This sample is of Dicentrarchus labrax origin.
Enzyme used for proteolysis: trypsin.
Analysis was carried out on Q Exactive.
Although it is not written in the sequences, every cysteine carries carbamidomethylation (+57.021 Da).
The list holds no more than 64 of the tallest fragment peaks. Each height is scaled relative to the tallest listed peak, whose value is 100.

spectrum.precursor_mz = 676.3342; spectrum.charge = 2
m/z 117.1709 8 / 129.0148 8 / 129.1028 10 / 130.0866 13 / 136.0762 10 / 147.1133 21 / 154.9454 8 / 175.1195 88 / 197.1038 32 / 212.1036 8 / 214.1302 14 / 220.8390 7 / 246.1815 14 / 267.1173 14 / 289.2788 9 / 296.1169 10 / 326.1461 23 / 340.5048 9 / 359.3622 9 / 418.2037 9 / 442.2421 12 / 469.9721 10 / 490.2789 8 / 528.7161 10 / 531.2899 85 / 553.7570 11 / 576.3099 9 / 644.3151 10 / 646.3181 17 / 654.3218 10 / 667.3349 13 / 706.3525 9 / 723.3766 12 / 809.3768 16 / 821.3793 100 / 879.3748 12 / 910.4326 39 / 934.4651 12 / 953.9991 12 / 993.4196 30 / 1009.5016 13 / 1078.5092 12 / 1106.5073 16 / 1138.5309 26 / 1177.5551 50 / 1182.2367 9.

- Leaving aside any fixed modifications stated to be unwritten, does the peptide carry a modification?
  No, there is none to report.

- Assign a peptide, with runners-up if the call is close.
  GREVTYDLQDR
How sure: confident

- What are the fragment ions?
  136.0762  imm. Y
175.1195  y1
197.1038  b2-NH3
214.1302  b2
326.1461  b3-NH3
418.2037  y3
442.2421  b4
531.2899  y4
646.3181  y5
667.3349  parent-H2O(2+)
706.3525  b6
809.3768  y6
821.3793  b7
910.4326  y7
934.4651  b8
1009.5016  y8
1138.5309  y9
1177.5551  b10

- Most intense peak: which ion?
  What appears at m/z 821.3793 is b7, namely the first 7 residues (GREVTYD), charge 1+.

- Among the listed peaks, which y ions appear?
  y1, y3, y4, y5, y6, y7, y8 and y9.

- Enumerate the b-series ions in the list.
  b2, b4, b6, b7, b8 and b10.

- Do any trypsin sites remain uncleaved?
  1 left uncut: after R2.